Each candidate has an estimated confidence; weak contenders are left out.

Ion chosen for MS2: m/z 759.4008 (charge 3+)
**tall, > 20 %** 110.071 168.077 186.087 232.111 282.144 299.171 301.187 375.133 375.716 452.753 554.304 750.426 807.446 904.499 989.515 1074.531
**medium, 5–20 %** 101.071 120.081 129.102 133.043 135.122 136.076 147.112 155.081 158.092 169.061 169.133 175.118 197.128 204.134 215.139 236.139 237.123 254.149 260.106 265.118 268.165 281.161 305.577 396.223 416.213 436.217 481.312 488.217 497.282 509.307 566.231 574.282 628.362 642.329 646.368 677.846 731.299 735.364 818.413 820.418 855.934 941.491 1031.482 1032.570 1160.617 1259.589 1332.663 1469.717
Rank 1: QGLPGLAGLHGDQGAPGPVGPAGPR
How sure: 99%
Not ruled out: none in contention
PTMs: none
Chemical formula: C99H158N32O30
Cleavages seen: 14 of 24
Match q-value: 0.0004
From protein: Collagen alpha-2(I) chain (Col1a2, Q01149)
Organism: Mus musculus
Cleavage: one end was not made by the enzyme
Labelled peaks: 101.071 -> a1; 110.071 -> immonium H; 155.081 -> int PG; 158.092 -> a2; 168.077 -> b2-18; 169.061 -> b2-17; 169.133 -> int PV-28; 175.118 -> y1; 186.087 -> b2; 197.128 -> int PV; 254.149 -> int GPV; 268.165 -> int GLP; 281.161 -> b3-18; 282.144 -> b3-17; 299.171 -> b3; 375.716 -> y8(2+); 396.223 -> b4; 436.217 -> b5-17; 452.753 -> y10(2+); 497.282 -> y5; 509.307 -> int PGLAGL; 554.304 -> y6; 642.329 -> b14-18(2+); 677.846 -> b15-18(2+); 735.364 -> y16(2+); 750.426 -> y8; 807.446 -> y9; 820.418 -> y18(2+); 855.934 -> y19(2+); 904.499 -> y10; 989.515 -> y22(2+); 1160.617 -> y13; 1332.663 -> y15; 1469.717 -> y16

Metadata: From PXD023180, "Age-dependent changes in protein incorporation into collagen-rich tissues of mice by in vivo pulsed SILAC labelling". The sample was obtained from Mus musculus. Recorded for this sample: treatment: pulsed SILAC heavy lysine diet. Protease used: trypsin. The fragments were produced by HCD.